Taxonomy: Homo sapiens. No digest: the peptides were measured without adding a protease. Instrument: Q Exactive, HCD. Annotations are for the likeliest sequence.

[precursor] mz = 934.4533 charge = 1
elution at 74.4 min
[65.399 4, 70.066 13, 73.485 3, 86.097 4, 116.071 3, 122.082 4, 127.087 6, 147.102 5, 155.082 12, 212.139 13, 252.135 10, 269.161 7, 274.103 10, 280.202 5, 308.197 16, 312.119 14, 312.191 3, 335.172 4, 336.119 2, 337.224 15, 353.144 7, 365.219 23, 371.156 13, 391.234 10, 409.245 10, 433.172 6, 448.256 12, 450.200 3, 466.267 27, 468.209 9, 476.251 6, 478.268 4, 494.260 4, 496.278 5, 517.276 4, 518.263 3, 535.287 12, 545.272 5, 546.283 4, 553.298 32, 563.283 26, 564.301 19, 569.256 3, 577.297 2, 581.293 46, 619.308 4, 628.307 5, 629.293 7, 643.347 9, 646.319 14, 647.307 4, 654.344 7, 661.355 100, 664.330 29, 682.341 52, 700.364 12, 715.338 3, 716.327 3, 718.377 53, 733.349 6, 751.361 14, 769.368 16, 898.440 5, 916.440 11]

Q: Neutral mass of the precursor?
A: That works out to 933.446 Da: (m/z − 1.00728) × 1.

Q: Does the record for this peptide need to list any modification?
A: None to report.

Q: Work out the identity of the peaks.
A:
- y5, 564.301
- y6, 661.355
- y7, 718.377
- b3, 274.103
- b4, 371.156
- b5, 468.209
- b6, 581.293
- b7, 682.341
- b8, 769.368
- y6-H2O, 643.347
- y7-H2O, 700.364
- b4-H2O, 353.144
- b5-H2O, 450.200
- b6-H2O, 563.283
- b7-H2O, 664.330
- b8-H2O, 751.361
- a6, 553.298
- a7, 654.344
- precursor-H2O, 916.440
- int GP-CO, 127.087
- int GP, 155.082
- int GPP, 252.135
- int PPL, 308.197
- int PLT, 312.191
- int GPPL, 365.219
- int PPLT, 409.245
- int PPLTS, 496.278
- P immonium, 70.066
- L/I immonium, 86.097

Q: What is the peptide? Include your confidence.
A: SEGPPLTSF
ID confidence: 99%

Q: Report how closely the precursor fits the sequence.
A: +1.8 ppm, based on a calculated m/z of 934.4516.

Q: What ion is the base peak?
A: m/z 661.355 corresponds to y6, i.e. the last 6 residues (PPLTSF), charge 1+.

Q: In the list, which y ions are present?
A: y5, y6 and y7.